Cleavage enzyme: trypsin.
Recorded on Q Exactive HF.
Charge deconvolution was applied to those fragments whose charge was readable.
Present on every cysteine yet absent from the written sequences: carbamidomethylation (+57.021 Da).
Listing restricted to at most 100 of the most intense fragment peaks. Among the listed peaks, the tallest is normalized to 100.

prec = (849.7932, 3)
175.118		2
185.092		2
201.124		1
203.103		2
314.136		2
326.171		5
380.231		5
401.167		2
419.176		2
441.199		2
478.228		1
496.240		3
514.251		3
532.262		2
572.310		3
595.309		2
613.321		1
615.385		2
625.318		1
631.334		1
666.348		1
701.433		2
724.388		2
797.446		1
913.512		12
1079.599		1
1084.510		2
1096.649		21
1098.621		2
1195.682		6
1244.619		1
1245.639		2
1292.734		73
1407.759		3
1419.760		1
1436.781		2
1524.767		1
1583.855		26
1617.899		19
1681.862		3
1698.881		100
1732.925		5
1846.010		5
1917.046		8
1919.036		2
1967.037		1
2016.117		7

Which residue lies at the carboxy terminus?
Arginine, written R.

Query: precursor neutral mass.
2546.358 Da, where the mass equals 3 times (m/z − 1.00728).

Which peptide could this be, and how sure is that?
TTESLVALDPIDPPGKPDVINVTR
Estimated probability: 99%
Other possibilities: n/a

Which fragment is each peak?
{"175.118": "y1", "185.092": "b2-18", "201.124": "int(SL)", "203.103": "b2", "314.136": "b3-18", "326.171": "int(LDP)", "380.231": "int(PPGK)", "401.167": "b4-18", "419.176": "b4", "441.199": "int(DPID)", "514.251": "b5-18", "532.262": "b5", "613.321": "b6-18", "631.334": "b6", "701.433": "y6", "797.446": "b8-18", "913.512": "y8", "1098.621": "y10", "1195.682": "y11", "1292.734": "y12", "1407.759": "y13", "1617.899": "y15", "1732.925": "y16", "1846.010": "y17", "1917.046": "y18", "2016.117": "y19"}

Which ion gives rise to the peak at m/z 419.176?
The peak at m/z 419.176 is the ion b4, which here means the first 4 residues (TTES), charge 1+.